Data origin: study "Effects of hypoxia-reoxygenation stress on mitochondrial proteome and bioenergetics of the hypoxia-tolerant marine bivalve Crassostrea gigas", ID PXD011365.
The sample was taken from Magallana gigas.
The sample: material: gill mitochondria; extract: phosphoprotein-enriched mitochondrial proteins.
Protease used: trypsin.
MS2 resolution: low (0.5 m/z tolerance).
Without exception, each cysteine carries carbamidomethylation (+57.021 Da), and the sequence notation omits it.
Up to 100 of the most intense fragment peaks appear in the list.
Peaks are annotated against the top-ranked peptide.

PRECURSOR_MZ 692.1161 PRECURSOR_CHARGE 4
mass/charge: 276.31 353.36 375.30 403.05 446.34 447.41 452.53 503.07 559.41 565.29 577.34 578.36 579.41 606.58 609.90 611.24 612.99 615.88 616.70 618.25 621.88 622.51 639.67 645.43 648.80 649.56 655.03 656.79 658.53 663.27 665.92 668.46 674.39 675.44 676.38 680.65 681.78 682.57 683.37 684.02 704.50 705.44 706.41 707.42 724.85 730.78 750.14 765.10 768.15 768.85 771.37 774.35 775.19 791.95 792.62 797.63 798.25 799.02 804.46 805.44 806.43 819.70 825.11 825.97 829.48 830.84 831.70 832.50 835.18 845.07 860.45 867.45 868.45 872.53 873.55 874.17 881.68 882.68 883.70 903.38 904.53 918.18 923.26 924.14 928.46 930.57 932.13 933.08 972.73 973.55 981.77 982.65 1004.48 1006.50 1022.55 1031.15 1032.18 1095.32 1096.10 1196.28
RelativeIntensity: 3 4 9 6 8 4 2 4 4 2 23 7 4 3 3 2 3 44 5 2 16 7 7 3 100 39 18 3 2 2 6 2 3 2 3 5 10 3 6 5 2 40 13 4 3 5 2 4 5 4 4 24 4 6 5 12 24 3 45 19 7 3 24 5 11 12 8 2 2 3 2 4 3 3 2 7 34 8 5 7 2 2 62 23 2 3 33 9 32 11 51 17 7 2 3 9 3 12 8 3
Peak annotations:
276.31	y2 +EK
375.30	y3 +V
446.34	y4 +A
577.34	y5 +M
705.44	y6 +Q
804.46	y7 +V
903.38	y8 +V
1004.48	y9 +T
797.63	y14++
825.11	b14++
881.68	b15++ +L
932.13	b16++ +T
621.88	b16+++
981.77	b17++ +V
655.03	b17+++
1031.15	b18++ +V
1095.32	b19++ +Q
774.35	b20+++ +M
830.84	b22+++ +AV
972.73	b17-H2O++
578.36	y5 13C
706.41	y6 13C
805.44	y7 13C
Best match: VYTAEETKHIFSELLTVVQMAVEK (0.99)
Error: -0.2 ppm | Intensity explained: 43% | Bond coverage: 10 of 23 | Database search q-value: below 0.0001